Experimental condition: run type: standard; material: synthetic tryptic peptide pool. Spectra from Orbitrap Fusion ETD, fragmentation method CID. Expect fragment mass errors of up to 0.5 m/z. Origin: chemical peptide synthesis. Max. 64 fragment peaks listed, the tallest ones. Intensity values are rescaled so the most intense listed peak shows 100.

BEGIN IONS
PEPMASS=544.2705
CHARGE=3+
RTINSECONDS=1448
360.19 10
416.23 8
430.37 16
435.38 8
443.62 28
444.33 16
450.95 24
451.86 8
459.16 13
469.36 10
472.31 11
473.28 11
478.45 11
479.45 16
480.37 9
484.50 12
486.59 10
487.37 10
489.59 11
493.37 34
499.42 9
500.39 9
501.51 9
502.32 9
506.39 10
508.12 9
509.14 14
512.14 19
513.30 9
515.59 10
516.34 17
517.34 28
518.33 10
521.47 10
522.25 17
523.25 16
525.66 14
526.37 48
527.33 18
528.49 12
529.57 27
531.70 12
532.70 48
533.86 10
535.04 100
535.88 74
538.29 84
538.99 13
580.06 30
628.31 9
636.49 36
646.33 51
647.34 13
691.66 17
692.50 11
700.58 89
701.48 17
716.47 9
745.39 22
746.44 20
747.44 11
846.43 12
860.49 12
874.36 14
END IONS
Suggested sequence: C(+57.02)AQLRQEVEENVR 99%
Modifications: carbamidomethylation on C1; Formula: C65H111N23O24S; Explained intensity: 32%; Bonds covered: 7 of 12; Peptide ends: one end was not made by the enzyme; Order taken from the database: C1-A2, R5-Q6, E10-R13
Peak assignments: 360.19 = b3, 493.37 = b8++, 517.34 = y4, 518.33 = y4 isotope, 538.29 = precursor-H2O+++, 580.06 = y9++, 636.49 = y10++, 646.33 = y5, 647.34 = y5 isotope, 700.58 = y11++, 745.39 = y6, 874.36 = y7